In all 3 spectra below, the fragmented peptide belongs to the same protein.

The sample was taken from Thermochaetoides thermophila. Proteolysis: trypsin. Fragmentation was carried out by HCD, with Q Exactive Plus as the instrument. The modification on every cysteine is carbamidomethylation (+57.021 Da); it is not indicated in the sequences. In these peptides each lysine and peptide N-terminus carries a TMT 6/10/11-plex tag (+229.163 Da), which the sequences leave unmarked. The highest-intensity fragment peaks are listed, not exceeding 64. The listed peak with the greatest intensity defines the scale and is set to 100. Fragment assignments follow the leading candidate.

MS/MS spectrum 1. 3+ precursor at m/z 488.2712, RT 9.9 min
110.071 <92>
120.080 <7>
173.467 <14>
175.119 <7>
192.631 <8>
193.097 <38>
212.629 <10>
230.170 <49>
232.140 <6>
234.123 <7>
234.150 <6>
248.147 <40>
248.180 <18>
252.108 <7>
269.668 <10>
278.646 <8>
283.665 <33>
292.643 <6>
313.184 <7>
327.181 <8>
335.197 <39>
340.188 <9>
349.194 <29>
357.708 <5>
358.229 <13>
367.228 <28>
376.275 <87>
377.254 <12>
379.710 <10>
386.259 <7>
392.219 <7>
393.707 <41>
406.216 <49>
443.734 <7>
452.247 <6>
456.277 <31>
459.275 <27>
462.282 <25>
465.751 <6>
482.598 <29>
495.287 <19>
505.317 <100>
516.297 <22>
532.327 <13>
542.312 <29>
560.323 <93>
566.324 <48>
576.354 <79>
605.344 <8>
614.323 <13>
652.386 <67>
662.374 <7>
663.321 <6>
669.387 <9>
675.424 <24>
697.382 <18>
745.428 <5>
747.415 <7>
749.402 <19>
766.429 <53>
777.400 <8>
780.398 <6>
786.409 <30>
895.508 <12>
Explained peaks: y1 +K 376.28 | y2 +E 505.32 | y3 +F 652.39 | y4 +N 766.43 | y5++ +H 452.25 | b1 +Q 358.23 | b2 +T 459.28 | b3 +T 560.32 | b4 +H 697.38 | b4++ 349.19 | b5++ +N 406.22 | y4-NH3 749.40 | y5-NH3++ 443.73 | b3-H2O 542.31 | b4-H2O++ 340.19 | a3 532.33 | a4 669.39 | prec-NH3+++ 482.60 | int HN 252.11 | imm. H 110.07 | imm. F 120.08 | intact tag 230.17
First choice: QTTHNFEK
Confidence: 0.99

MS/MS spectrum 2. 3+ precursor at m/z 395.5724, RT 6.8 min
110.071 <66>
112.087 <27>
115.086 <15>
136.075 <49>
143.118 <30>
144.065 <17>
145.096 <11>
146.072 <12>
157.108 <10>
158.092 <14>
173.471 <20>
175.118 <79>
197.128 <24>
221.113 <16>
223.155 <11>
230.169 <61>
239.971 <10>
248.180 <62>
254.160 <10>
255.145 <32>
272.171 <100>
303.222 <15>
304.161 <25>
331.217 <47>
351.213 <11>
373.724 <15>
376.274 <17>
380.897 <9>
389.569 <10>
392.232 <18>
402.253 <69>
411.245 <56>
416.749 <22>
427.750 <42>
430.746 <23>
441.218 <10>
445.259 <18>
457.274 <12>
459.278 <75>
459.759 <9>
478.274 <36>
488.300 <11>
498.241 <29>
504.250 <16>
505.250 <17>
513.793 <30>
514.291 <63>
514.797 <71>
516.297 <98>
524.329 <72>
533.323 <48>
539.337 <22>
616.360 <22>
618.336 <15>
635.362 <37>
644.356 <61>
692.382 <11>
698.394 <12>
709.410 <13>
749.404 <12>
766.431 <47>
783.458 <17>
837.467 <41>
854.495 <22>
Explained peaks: y1 +R 175.12 | y2 +P 272.17 | y7 783.46 | y7++ 392.23 | y8 +A 854.50 | y8++ 427.75 | b1 +T 331.22 | b2 +A 402.25 | b3 +G 459.28 | b4 +G 516.30 | b5 +Q 644.36 | b7++ +IR 457.27 | y1-H2O 157.11 | y1-NH3 158.09 | y2-H2O 254.16 | y2-NH3 255.15 | y3-NH3 411.25 | y4-NH3 524.33 | y6-NH3 709.41 | y7-NH3 766.43 | y8-NH3 837.47 | a1 303.22 | a4 488.30 | a5 616.36 | prec-H2O+++ 389.57 | imm. R-NH3 112.09 | intact tag 230.17
First choice: TAGGQIRPR
Confidence: 0.99

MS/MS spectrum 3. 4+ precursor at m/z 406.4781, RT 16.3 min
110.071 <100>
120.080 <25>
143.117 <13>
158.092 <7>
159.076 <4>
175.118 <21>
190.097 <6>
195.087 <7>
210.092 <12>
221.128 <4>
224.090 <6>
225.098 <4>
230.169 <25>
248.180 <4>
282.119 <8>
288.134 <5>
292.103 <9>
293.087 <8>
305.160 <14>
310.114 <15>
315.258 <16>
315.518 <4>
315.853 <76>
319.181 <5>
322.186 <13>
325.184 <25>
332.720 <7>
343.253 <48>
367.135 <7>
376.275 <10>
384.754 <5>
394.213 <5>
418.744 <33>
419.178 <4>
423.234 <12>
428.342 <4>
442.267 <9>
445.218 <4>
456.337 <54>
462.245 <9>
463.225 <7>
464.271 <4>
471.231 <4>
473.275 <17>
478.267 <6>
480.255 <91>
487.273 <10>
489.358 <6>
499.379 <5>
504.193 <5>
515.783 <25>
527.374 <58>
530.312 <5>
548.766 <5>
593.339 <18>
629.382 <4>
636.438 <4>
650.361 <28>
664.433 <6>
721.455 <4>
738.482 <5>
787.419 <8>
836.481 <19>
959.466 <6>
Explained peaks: y1 +R 175.12 | y2 +F 322.19 | y3 +T 423.23 | y4 +G 480.26 | y5 +L 593.34 | y6 +G 650.36 | y7 +H 787.42 | y7++ 394.21 | y9 +GD 959.47 | y10++ +H 548.77 | b1 +I 343.25 | b2 +L 456.34 | b3 +A 527.37 | b4 +H 664.43 | b4++ 332.72 | b5 +G 721.46 | b6 +D 836.48 | b6++ 418.74 | b7++ +H 487.27 | b7+++ 325.18 | b8++ +G 515.78 | y1-NH3 158.09 | y2-NH3 305.16 | y4-H2O 462.25 | y4-NH3 463.23 | y9-H2O++ 471.23 | b7-H2O++ 478.27 | a1 315.26 | a2 428.34 | a3 499.38 | a4 636.44 | int GT 159.08 | int HG 195.09 | int HGD 310.11 | int GDHG 367.14 | imm. H 110.07 | imm. F 120.08 | intact tag 230.17
First choice: ILAHGDHGLGTFR
Confidence: 0.99

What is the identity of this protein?
Alpha-acetolactate decarboxylase (CTHT_0019020, G0S2Z2, Chaetomium thermophilum).

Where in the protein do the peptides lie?
ILAHGDHGLGTFR (29-41), TAGGQIRPR (129-137), QTTHNFEK (147-154).

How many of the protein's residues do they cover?
30 of its 238 residues (13%).